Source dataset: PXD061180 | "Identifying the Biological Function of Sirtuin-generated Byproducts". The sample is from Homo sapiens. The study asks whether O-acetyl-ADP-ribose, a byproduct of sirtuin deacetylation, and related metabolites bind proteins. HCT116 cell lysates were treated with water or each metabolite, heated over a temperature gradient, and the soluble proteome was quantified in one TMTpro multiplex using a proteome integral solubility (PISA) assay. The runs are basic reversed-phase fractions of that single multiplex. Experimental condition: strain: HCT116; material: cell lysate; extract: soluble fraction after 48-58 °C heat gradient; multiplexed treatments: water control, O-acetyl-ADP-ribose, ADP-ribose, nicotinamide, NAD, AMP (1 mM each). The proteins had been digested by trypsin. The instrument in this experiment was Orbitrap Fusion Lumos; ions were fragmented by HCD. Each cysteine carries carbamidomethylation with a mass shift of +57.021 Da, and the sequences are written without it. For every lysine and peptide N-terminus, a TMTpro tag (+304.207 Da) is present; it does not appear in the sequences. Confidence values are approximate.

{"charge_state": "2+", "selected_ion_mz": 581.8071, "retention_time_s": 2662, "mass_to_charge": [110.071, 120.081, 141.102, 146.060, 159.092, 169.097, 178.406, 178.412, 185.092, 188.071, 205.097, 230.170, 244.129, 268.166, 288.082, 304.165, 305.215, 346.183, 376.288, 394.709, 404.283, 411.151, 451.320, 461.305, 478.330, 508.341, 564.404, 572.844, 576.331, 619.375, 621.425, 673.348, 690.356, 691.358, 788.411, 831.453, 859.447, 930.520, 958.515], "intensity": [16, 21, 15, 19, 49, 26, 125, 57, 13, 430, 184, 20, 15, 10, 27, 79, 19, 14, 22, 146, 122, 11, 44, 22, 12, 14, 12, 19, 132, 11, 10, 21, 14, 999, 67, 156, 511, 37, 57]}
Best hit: VGDDPAVW
Confidence in the match: near certain, 99%
Calculated mass: 1161.5991 Da
Mass error: +0.5 ppm
Share of listed intensity explained: 71%
Bond coverage: 7 of 7
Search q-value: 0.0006
Source protein: Talin-1 (TLN1, Q9Y490)
Position in protein: 2105-2112
Observed mass: 1161.600 Da
Peptide ends: one end was not made by the enzyme
Peak annotations: 691.358 = b4, 859.447 = b6, 205.097 = y1, 831.453 = a6, 576.331 = b3, 404.283 = b1, 304.165 = y2, 788.411 = b5, 958.515 = b7, 159.092 = W immonium, 930.520 = a7, 288.082 = int GDD, 169.097 = int PA, 376.288 = a1, 461.305 = b2, 673.348 = b4-H2O, 305.215 = whole tag, 141.102 = int PA-CO, 268.166 = int PAV